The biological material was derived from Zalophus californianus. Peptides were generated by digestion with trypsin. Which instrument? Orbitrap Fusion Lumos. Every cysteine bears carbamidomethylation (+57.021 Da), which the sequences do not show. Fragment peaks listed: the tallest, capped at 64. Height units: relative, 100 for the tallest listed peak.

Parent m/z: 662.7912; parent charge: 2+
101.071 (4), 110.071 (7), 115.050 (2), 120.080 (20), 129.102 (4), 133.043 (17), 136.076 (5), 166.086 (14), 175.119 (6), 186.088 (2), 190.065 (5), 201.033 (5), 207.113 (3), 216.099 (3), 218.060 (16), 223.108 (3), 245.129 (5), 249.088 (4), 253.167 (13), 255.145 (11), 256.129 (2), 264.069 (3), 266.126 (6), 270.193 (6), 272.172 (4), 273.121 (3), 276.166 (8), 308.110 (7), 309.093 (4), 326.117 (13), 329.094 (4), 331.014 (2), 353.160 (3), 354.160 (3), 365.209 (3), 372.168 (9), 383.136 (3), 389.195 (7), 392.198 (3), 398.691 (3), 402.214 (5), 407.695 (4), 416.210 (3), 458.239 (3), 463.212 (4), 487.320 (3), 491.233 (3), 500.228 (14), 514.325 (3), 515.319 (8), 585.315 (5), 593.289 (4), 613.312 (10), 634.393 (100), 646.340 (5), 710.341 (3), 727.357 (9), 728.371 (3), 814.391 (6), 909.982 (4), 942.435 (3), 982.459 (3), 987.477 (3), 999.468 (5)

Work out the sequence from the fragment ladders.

The neutral mass is 1323.568 Da for the 2+ precursor at m/z 662.7912.

y-ion series, C-terminus onward, starting at 19.018 (water plus a proton):
y1 166.086: +147.068 = F
y2 326.117: +160.031 = C(+57.02)
y3 383.136: +57.019 = G
Subtract the last y ion from the whole peptide (MH+): 941.44 = a gap (residues unknown)

Starting from a proton (1.007), the b series reads from the N-terminus:
b 372.168: +371.161 = a gap (residues unknown)
b 500.228: +128.060 = Q
b 613.312: +113.084 = L/I
b 727.357: +114.045 = N
b 814.391: +87.034 = S
b 942.435: +128.044 = Q
b 999.468: +57.033 = G
Step from the last b ion to MH+ less water: 307.10 = possibly C(+57.02) + F (order not shown)

Result: [gap 371.161]QLNSQGCF, incomplete where a mass is shown. Leu and Ile weigh the same, so both are written L.

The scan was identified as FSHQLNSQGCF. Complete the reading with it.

Gap 371.161 -> FSH (371.159)
The peptide's calculated mass is 1323.567 Da.

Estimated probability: 99%
Fragment matches: y_1 (166.09); y_2 (326.12); y_3 (383.14); b_3 (372.17); b_4 (500.23); b_5 (613.31); b_6 (727.36); b_7 (814.39); b_7 2+ (407.70); b_8 (942.44); b_9 (999.47); y_2-H2O (308.11); b_3-H2O (354.16); b_7-H2O 2+ (398.69); b_8-NH3 2+ (463.21); b_9-H2O 2+ (491.23); a_2 (207.11); a_5 (585.32); internal-SQG (273.12); internal-SHQ (353.16); imm(Q) (101.07); imm(H) (110.07); imm(F) (120.08); imm(C(cam)) (133.04)